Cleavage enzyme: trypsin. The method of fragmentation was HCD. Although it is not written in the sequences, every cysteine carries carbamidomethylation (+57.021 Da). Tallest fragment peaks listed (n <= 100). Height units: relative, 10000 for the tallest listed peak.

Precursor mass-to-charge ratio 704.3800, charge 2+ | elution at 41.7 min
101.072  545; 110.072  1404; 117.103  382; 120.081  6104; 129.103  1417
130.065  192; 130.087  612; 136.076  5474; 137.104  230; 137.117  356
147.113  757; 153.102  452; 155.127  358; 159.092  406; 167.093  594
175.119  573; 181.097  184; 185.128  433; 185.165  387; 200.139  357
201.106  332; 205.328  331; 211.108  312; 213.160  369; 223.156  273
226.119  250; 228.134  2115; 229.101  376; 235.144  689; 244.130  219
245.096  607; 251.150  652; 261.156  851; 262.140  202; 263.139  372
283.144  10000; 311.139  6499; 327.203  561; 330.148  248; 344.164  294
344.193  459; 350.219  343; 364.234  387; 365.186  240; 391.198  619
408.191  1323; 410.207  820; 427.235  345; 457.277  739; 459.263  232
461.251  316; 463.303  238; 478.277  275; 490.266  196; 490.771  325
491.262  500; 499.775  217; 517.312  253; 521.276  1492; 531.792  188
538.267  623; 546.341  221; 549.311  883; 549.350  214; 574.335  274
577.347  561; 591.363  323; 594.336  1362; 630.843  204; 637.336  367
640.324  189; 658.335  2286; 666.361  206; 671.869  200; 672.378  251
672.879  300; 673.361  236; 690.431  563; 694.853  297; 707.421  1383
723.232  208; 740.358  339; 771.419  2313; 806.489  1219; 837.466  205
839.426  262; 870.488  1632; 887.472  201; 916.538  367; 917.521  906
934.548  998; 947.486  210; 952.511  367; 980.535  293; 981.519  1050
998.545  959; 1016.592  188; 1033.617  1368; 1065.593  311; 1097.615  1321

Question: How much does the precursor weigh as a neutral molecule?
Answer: In daltons, 1406.745, from (m/z − 1.00728) × 2.

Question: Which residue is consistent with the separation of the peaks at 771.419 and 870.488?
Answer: Here the gap is 99.069, a match for valine (V) with its residue mass of 99.068.

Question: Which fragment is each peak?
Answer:
- y1, 147.113
- y2, 261.156
- y3, 408.191
- y4, 521.276
- y5, 658.335
- y6, 771.419
- y7, 870.488
- y8, 998.545
- y8^2, 499.775
- y9, 1097.615
- y9^2, 549.311
- y10^2, 630.843
- b2, 311.139
- b3, 410.207
- b4, 538.267
- b5, 637.336
- b7, 887.472
- y1-H2O, 129.103
- y1-NH3, 130.087
- y2-NH3, 244.130
- y3-CH4SO, 344.193
- y4-CH4SO, 457.277
- y5-CH4SO, 594.336
- y6-CH4SO, 707.421
- y7-CH4SO, 806.489
- y7-NH3^2, 427.235
- y8-CH4SO, 934.548
- y8-NH3, 981.519
- y8-NH3^2, 491.262
- y9-CH4SO, 1033.617
- y9-CH4SO^2, 517.312
- a2, 283.144
- precursor-CH4SO^2, 672.378
- int VL-CO, 185.165
- int VQ-CO, 200.139
- int VL, 213.160
- int LH-CO, 223.156
- int VQ, 228.134
- int YV-CO, 235.144
- int LH, 251.150
- int YV, 263.139
- int VQV, 327.203
- int VLH, 350.219
- int LHL, 364.234
- int YVQ, 391.198
- int VLHL, 463.303
- int QVLH, 478.277
- int YVQV, 490.266
- imm. Q, 101.072
- imm. H, 110.072
- imm. F, 120.081
- imm. Y, 136.076
- precursor-CH4SO^2+i, 672.879

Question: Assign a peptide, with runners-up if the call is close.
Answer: FYVQVLHLM(+15.99)NK (0.99)

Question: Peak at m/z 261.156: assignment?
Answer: At m/z 261.156: y2, corresponding to the last 2 residues (NK), charge 1+.

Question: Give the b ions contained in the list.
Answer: b2, b3, b4, b5 and b7.

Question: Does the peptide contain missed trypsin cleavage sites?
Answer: Missed sites: 0.